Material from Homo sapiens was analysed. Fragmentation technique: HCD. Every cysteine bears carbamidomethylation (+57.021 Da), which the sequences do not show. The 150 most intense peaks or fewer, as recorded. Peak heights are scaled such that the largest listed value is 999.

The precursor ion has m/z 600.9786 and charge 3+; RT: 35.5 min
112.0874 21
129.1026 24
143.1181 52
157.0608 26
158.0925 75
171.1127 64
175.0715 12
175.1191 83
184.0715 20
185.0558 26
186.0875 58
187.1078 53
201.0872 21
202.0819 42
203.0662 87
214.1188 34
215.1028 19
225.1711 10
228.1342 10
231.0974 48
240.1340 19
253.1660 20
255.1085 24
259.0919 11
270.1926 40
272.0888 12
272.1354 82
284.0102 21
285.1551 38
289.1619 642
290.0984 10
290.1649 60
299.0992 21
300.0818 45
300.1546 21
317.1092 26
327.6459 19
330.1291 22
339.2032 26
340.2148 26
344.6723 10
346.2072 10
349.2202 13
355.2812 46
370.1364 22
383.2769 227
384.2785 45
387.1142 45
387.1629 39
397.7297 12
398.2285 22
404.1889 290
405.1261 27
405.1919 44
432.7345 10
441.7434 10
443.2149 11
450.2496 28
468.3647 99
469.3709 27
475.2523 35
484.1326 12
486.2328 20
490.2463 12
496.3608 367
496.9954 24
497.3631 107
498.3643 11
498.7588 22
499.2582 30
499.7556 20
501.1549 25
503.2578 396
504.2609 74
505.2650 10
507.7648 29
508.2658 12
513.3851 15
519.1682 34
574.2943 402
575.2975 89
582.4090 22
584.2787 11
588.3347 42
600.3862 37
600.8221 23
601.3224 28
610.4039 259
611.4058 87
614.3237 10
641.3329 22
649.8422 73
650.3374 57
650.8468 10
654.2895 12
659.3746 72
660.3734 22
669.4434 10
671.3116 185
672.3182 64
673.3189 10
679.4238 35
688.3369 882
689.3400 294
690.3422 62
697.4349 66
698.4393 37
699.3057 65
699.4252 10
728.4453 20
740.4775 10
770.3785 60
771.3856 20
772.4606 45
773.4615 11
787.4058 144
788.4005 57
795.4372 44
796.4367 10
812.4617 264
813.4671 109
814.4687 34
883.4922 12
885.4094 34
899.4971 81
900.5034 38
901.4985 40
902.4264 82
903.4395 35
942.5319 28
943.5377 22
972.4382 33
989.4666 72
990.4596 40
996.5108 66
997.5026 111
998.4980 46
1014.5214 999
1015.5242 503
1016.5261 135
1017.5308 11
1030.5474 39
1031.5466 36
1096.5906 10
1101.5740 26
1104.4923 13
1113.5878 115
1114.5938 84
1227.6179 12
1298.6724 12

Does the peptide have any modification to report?
No, none to report.

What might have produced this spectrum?
RLLINSDSDVNAVDNR (confident)

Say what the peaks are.
175.12 = y1 | 289.16 = y2 | 404.19 = y3 | 503.26 = y4 | 574.29 = y5 | 688.34 = y6 | 344.67 = y6++ | 787.41 = y7 | 902.43 = y8 | 989.47 = y9 | 1104.49 = y10 | 270.19 = b2 | 383.28 = b3 | 496.36 = b4 | 610.40 = b5 | 697.43 = b6 | 349.22 = b6++ | 812.46 = b7 | 899.50 = b8 | 450.25 = b8++ | 1014.52 = b9 | 507.76 = b9++ | 1113.59 = b10 | 614.32 = b11++ | 1298.67 = b12 | 649.84 = b12++ | 158.09 = y1-NH3 | 272.14 = y2-NH3 | 387.16 = y3-NH3 | 486.23 = y4-NH3 | 671.31 = y6-NH3 | 770.38 = y7-NH3 | 885.41 = y8-NH3 | 972.44 = y9-NH3 | 253.17 = b2-NH3 | 679.42 = b6-H2O | 340.21 = b6-H2O++ | 795.44 = b7-NH3 | 397.73 = b7-H2O++ | 996.51 = b9-H2O | 997.50 = b9-NH3 | 498.76 = b9-H2O++ | 355.28 = a3 | 468.36 = a4 | 582.41 = a5 | 669.44 = a6 | 143.12 = int AV-CO | 171.11 = int AV | 175.07 = int SD-CO | 184.07 = int NS-H2O | 185.06 = int SD-H2O | 186.09 = int NA | 187.11 = int DV-CO | 202.08 = int NS | 203.07 = int SD | 214.12 = int VN | 215.10 = int DV | 228.13 = int IN | 272.09 = int SDS-H2O | 285.16 = int VNA | 290.10 = int SDS | 299.10 = int NSD-H2O | 317.11 = int NSD | 405.13 = int SDSD | 112.09 = imm(R-NH3) | 290.16 = y2 isotope | 384.28 = b3 isotope | 405.19 = y3 isotope | 469.37 = a4 isotope | 497.36 = b4 isotope | 498.36 = b4 2nd isotope | 504.26 = y4 isotope | 505.27 = y4 2nd isotope | 508.27 = b9++ isotope | 575.30 = y5 isotope | 611.41 = b5 isotope | 672.32 = y6-NH3 isotope | 673.32 = y6-NH3 2nd isotope | 689.34 = y6 isotope | 690.34 = y6 2nd isotope | 698.44 = b6 isotope | 771.39 = y7-NH3 isotope | 796.44 = b7-NH3 isotope | 813.47 = b7 isotope | 814.47 = b7 2nd isotope | 900.50 = b8 isotope | 998.50 = b9-NH3 isotope | 1015.52 = b9 isotope | 1016.53 = b9 2nd isotope | 1017.53 = b9 3rd isotope | 1114.59 = b10 isotope

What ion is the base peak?
The peak at m/z 1014.5214 comes from b9, that is, the first 9 residues (RLLINSDSD), charge 1+.

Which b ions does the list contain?
b2, b3, b4, b5, b6, b7, b8, b9, b10, b11 and b12.

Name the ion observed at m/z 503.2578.
You are looking at y4 at m/z 503.2578, which corresponds to the last 4 residues (VDNR), charge 1+.